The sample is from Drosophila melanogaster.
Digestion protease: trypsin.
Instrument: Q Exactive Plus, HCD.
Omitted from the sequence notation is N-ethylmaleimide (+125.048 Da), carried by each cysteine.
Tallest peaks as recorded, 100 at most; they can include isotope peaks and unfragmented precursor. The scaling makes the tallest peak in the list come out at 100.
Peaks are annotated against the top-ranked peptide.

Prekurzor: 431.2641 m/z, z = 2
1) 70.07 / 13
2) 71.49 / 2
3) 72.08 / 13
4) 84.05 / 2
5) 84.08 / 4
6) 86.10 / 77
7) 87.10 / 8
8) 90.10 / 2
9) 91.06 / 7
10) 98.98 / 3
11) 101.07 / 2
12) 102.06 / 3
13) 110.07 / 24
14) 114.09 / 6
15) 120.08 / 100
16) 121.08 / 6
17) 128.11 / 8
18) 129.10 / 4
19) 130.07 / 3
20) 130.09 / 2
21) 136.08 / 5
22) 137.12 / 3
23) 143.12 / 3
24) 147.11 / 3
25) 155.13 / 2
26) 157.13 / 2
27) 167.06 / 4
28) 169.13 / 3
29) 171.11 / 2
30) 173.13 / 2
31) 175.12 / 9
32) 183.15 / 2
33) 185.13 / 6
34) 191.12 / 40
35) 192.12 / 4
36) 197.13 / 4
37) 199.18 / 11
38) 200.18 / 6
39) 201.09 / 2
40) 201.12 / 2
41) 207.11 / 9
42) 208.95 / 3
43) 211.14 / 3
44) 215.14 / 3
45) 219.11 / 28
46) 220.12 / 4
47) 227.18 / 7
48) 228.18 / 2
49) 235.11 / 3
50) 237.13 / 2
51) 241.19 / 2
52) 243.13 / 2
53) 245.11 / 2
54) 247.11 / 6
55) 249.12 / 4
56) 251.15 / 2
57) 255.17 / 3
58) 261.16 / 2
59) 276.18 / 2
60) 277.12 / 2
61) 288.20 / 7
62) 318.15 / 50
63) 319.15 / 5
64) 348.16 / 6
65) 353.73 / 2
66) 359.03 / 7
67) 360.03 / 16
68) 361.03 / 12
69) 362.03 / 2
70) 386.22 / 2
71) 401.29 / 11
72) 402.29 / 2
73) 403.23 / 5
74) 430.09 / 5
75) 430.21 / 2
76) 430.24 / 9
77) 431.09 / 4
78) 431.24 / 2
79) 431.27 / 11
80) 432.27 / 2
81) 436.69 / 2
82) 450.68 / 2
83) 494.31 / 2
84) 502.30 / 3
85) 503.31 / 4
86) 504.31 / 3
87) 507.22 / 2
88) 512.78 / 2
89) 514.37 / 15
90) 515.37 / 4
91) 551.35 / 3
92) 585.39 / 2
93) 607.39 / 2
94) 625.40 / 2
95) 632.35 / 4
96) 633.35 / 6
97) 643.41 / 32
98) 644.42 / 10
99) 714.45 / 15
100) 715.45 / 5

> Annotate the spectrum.
86.10 [immonium L/I]; 87.10 [immonium L/I 13C]; 120.08 [immonium F]; 121.08 [immonium F 13C]; 175.12 [y1]; 191.12 [a2]; 192.12 [a2 13C]; 199.18 [internal LL-CO]; 201.09 [internal AQ(deam)]; 215.14 [internal Q(deam)L-CO]; 219.11 [b2]; 220.12 [b2 13C]; 227.18 [internal LL]; 228.18 [internal LL 13C]; 243.13 [internal Q(deam)L]; 288.20 [y2]; 348.16 [b3]; 401.29 [y3]; 402.29 [y3 13C]; 431.27 [p^2+]; 514.37 [y4]; 515.37 [y4 13C]; 643.41 [y5]; 644.42 [y5 13C]; 714.45 [y6]; 715.45 [y6 13C]

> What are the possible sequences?
1. FAQ(deam)LLLR: 0.99

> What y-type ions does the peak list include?
y1, y2, y3, y4, y5 and y6.